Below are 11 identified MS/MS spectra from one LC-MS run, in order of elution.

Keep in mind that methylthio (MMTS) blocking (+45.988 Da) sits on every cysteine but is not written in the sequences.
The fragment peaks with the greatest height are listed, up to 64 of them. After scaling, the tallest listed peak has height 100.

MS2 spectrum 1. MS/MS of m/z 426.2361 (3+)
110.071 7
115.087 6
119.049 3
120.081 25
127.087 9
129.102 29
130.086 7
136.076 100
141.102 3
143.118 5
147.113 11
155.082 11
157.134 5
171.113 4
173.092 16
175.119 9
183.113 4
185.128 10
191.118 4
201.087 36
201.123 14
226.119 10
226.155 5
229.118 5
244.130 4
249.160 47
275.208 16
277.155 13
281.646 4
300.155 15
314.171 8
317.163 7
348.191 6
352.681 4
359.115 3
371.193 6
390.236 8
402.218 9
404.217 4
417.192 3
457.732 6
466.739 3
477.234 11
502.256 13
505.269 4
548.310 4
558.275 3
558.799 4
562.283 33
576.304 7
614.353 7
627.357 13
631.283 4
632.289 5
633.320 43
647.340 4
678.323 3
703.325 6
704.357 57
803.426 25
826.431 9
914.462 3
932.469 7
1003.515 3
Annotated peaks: a2 127.087, y1-H2O 129.102, y1-NH3 130.086, y1 147.113, b2 155.082, b3 226.119, y4 404.217, y6 614.353, y8 826.431
Possible sequences: {"GPAPKPDPLAGEK": "90%"}
Likely also present: YLAEVAAGDDKK, charge 3, m/z 427.22; its peaks: y2 275.208, b2 277.155, b3 348.191, y3 390.236, b4 477.234, y5 562.283, b5 576.304, y6 633.320, b6 647.340, y7 704.357, y8 803.426, y9 932.469

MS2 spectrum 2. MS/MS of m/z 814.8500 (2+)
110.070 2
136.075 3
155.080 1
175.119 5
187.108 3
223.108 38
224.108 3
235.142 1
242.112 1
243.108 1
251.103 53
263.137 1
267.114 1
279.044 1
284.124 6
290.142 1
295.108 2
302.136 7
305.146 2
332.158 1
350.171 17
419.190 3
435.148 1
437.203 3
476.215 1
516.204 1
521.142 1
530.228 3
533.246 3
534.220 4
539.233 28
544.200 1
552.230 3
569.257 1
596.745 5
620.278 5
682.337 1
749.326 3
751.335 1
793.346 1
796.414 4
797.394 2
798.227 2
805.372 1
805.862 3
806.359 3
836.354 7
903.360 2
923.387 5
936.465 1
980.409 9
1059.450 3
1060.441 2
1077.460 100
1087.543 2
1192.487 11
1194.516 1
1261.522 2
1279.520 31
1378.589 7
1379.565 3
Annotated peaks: immonium Y 136.075, internal-PG 155.080, y1 175.119, internal-VS 187.108, a2 223.108, internal-YV-CO 235.142, internal-PGS 242.112, b2 251.103, internal-YV 263.137, internal-VSD-H2O 284.124, y2 290.142, internal-VSD 302.136, b3-H2O 332.158, b3 350.171, b4-H2O 419.190, b4 437.203, y10-H2O^2+ 530.228, y4 533.246, b5-H2O 534.220, y10^2+ 539.233, b5 552.230, y11^2+ 596.745, y5 620.278, y6 749.326, y7 836.354, y8 923.387, y9 980.409, y10-H2O 1059.450, y10-NH3 1060.441, y10 1077.460, y11 1192.487, y12 1279.520, y13 1378.589
Possible sequences: {"SYVSDPGSSESGWDR": "99%"}

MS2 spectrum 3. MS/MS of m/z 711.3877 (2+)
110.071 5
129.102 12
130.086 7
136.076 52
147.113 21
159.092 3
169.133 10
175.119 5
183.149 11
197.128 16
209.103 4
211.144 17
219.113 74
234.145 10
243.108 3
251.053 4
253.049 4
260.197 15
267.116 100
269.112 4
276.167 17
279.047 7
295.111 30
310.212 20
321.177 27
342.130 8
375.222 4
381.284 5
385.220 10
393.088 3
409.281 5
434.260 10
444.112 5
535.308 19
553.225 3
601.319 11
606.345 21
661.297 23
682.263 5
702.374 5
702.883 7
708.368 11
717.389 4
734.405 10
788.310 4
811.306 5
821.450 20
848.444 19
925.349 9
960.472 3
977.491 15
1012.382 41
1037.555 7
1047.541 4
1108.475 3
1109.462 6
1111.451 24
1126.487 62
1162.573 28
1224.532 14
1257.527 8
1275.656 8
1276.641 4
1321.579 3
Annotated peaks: y1-H2O 129.102, y1-NH3 130.086, y1 147.113, y2 260.197, y3 375.222, b3 385.220, y5 601.319, parent-H2O^2+ 702.374, b6 708.368, b7 821.450, y9 1037.555, b9 1047.541, b10 1162.573, b11 1275.656
Possible sequences: {"RVEPPELPEDLK": "99%"}
Likely also present: VPLVSNEECQTR, charge 2, m/z 710.83; its peaks: y1 175.119, b2 197.128, y2 276.167, b3 310.212, b4 409.281, y4 553.225, y5 682.263, y6 811.306, y7 925.349, y8 1012.382, y9 1111.451, y10 1224.532, y11 1321.579

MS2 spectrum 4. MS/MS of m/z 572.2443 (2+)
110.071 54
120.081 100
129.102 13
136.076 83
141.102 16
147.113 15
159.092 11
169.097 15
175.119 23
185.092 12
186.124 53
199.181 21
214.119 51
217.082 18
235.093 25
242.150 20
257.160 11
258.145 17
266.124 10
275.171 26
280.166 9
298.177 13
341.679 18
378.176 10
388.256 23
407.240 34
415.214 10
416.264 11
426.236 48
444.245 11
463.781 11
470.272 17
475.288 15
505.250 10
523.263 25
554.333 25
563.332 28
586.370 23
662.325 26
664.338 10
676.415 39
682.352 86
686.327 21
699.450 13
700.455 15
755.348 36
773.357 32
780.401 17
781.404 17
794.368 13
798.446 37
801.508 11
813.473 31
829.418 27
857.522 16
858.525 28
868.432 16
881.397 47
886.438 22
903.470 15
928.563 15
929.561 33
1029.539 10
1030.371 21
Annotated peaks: y1 175.119, a2 235.093, y8 794.368, y9 881.397
Possible sequences: {"ICSGGSAVVCR": "90%"}
Likely also present: HQGSLYSLFPDHSVK, charge 3, m/z 572.29; its peaks: y1 147.113, b2 266.124, y4 470.272, b5 523.263, y6 682.352, b6 686.327, b7 773.357, y7 829.418, b8 886.438, y9 1029.539

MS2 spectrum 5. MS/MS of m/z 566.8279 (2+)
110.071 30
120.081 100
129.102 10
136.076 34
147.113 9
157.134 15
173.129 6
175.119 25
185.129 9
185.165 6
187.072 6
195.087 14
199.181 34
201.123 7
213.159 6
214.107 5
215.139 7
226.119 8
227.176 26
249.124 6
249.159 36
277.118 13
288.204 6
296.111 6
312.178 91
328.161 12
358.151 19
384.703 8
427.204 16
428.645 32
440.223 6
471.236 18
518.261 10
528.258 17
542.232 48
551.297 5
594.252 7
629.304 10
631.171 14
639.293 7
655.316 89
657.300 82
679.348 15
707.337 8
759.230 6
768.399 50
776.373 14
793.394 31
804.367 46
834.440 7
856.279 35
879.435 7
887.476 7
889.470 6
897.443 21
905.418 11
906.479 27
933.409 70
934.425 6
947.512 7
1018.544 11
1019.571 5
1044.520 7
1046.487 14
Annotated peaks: immonium F 120.081, y1 175.119, a2 199.181, b2 227.176, y4 551.297, y6 679.348, y7-NH3 776.373, y7 793.394, y8 906.479, y9 1019.571
Possible sequences: {"LLLNGAQTFR": "99%"}

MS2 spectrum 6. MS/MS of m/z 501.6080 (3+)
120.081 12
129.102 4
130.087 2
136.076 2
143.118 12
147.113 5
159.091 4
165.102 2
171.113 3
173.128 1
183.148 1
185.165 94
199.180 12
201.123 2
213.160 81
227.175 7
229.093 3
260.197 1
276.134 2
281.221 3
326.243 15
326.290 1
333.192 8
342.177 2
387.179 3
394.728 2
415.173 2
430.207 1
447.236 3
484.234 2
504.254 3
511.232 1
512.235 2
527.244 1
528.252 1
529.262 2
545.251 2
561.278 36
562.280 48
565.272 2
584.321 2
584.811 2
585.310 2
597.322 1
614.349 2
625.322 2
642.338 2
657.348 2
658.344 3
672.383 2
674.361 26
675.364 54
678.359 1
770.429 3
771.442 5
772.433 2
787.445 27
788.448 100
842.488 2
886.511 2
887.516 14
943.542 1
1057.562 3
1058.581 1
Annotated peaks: immonium F 120.081, y1-H2O 129.102, y1-NH3 130.087, a2 143.118, y1 147.113, b2 171.113, y2 260.197, y10-H2O^2+ 584.321, y10-NH3^2+ 584.811, y10-NH3^2+ isotope 585.310, y11-NH3^2+ 658.344, y5 672.383, y7 842.488, y8 943.542
Possible sequences: {"GLFQNTAVQFHLK": "90%"}
Likely also present: IVILGGNWK, charge 2, m/z 500.30; its peaks: b2 213.160, b3 326.243, y2 333.192, y3 447.236, y4 504.254, y5 561.278, y6 674.361, y7 787.445, y8 886.511

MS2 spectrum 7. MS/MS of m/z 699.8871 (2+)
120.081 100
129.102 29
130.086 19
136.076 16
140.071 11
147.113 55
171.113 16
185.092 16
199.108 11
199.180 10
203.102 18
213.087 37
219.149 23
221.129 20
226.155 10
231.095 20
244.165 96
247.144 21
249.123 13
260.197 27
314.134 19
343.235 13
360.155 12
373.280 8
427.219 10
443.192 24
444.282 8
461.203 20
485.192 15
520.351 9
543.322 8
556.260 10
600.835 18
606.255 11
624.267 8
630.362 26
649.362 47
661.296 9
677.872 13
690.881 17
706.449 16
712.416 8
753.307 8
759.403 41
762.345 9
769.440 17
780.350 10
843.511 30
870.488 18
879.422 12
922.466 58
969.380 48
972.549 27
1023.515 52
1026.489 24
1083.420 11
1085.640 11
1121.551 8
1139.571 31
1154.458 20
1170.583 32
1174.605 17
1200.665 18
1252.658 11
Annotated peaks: immonium F 120.081, y1-H2O 129.102, y1-NH3 130.086, y1 147.113, a2 171.113, internal-PD-CO 185.092, b2 199.108, internal-PD 213.087, internal-VF-CO 219.149, internal-VF 247.144, y2 260.197, b3 314.134, y3 373.280, b4 427.219, y4 520.351, y9^2+ 543.322, b5 556.260, y10^2+ 600.835, y11^2+ 649.362, parent-H2O^2+ 690.881, y6 706.449, b7-H2O 762.345, b7 780.350, y7 843.511, b8 879.422, y8 972.549, b9 1026.489, y9 1085.640, b10 1139.571, y10 1200.665, b11 1252.658
Possible sequences: {"TPDLEHSVFLLK": "99%"}
Likely also present: ETFTYEWTVPK, charge 2, m/z 700.84; its peaks: y2 244.165, y3 343.235, y4 444.282, y5 630.362, y6 759.403, y7 922.466, y8 1023.515, y9 1170.583

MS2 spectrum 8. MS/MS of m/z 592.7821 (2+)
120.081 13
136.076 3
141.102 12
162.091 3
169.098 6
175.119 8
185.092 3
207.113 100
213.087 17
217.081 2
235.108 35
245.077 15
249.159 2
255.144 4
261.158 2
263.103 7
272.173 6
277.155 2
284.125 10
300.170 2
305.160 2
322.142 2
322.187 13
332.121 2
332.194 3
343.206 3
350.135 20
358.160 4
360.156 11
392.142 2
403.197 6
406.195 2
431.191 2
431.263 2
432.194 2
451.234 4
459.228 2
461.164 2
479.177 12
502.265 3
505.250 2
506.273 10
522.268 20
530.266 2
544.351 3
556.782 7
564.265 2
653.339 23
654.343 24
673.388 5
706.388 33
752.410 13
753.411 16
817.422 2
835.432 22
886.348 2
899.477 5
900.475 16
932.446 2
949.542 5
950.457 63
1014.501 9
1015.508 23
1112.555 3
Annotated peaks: immonium F 120.081, y1 175.119, a2 207.113, internal-DE-CO 217.081, b2 235.108, internal-DE 245.077, internal-FD 263.103, y2-NH3 305.160, a3 322.142, y2 322.187, b3-H2O 332.121, b3 350.135, internal-DEI 358.160, internal-FDE 392.142, y3 451.234, b4-H2O 461.164, b4 479.177, y4 522.268, y6 706.388, y7-H2O 817.422, y7 835.432, y8-H2O 932.446, y8 950.457
Possible sequences: {"SFDEIAAEFR": "99%"}
Likely also present: APDFVFYAPR, charge 2, m/z 591.80; its peaks: b2 169.098, y2 272.173, b3 284.125, y3 343.206, b4 431.191, y4 506.273, y5 653.339, y6 752.410, y7 899.477, y8 1014.501

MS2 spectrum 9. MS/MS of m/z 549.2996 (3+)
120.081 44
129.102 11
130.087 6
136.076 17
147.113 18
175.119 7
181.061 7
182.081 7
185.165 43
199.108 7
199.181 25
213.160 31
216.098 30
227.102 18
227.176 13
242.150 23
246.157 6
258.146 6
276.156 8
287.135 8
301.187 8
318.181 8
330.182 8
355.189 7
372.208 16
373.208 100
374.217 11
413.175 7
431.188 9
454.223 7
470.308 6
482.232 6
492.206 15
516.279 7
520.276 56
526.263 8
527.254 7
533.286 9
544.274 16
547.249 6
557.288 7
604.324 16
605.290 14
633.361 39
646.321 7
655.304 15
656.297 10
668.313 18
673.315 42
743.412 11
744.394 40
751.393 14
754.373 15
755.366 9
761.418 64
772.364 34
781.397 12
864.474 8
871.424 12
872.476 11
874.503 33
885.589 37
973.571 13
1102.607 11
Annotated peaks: immonium F 120.081, y1-H2O 129.102, y1-NH3 130.087, y1 147.113, internal-VI-CO 185.165, internal-PE-CO 199.108, internal-VI 213.160, b2 216.098, internal-PE 227.102, internal-IQ 242.150, y2-H2O 258.146, y2 276.156, b3 287.135, y6-H2O^2+ 372.208, y3 373.208, b5-H2O 413.175, b5 431.188, a6 516.279, y4 520.276, b6-H2O 526.263, b6 544.274, y5 633.361, b7-H2O 655.304, b7 673.315, y6-H2O 743.412, y6-NH3 744.394, b8-H2O 754.373, y6 761.418, y7 874.503, y8 973.571, y9 1102.607
Possible sequences: {"SQASGIEVIQLFPEK": "99%"}

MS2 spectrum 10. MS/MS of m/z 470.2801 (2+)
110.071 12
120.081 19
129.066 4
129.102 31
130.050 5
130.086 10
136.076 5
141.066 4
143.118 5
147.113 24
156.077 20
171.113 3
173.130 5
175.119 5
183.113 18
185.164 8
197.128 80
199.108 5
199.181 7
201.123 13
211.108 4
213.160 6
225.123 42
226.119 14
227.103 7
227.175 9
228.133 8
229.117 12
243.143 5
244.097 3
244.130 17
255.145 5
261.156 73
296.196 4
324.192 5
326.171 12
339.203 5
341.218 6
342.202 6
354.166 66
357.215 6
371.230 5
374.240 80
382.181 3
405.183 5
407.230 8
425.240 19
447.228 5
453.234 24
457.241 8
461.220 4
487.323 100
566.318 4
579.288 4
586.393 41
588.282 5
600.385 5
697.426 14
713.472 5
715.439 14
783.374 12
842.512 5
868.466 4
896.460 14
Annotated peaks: y1-H2O 129.102, y1-NH3 130.086, y1 147.113, internal-VI-CO 185.164, a2 197.128, internal-IL-CO 199.181, internal-EV-CO 201.123, internal-EV-H2O 211.108, internal-VI 213.160, b2 225.123, internal-IL 227.175, internal-LN 228.133, internal-EV 229.117, y2-H2O 243.143, y2-NH3 244.130, y2 261.156, internal-LEV-H2O 324.192, a3 326.171, internal-ILN 341.218, internal-LEV 342.202, b3 354.166, y3-NH3 357.215, y3 374.240, a4 425.240, b4 453.234, y4 487.323, b5 566.318, y5 586.393, y6-H2O 697.426, y6 715.439
Possible sequences: {"(-17.03)-QLEVILNK": "98%"}

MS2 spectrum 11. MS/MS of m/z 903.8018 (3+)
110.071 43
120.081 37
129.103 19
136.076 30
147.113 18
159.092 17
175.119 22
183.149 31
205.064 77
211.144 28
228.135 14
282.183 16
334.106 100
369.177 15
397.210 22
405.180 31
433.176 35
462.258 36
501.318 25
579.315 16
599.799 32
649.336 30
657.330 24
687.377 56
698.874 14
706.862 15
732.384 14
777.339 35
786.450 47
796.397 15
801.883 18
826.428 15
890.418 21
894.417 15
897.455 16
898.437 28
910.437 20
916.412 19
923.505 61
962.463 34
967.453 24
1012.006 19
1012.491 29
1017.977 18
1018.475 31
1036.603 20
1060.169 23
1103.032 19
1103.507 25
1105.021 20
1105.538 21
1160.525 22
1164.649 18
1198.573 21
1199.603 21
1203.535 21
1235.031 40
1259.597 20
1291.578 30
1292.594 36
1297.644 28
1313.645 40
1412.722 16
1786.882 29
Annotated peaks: immonium H 110.071, y1 175.119, b2 228.135, y8^2+ 462.258, y4 501.318, b11^2+ 599.799, b12^2+ 649.336, y12^2+ 657.330, y6 687.377, b13^2+ 698.874, y13^2+ 706.862, y7 786.450, b7 796.397, b15^2+ 801.883, b8 897.455, y17-NH3^2+ 898.437, y8 923.505, b18^2+ 962.463, b19^2+ 1012.006, y9 1036.603, b21^2+ 1105.021, y11 1164.649, b11 1198.573, b24-NH3^2+ 1259.597, b12 1297.644, y12 1313.645, y13 1412.722, b17 1786.882
Possible sequences: {"VQAERPDTMLGVVCGALHVADVNLR": "90%"}

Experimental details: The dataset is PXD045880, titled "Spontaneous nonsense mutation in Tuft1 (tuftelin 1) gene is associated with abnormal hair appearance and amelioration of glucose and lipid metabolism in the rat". Sample: Rattus norvegicus. Sample conditions: strain: BXH6 recombinant inbred; material: liver; genotype: Tuft1 nonsense mutant. Digest: trypsin. Instrument: Orbitrap Exploris 480 (fragmentation by HCD).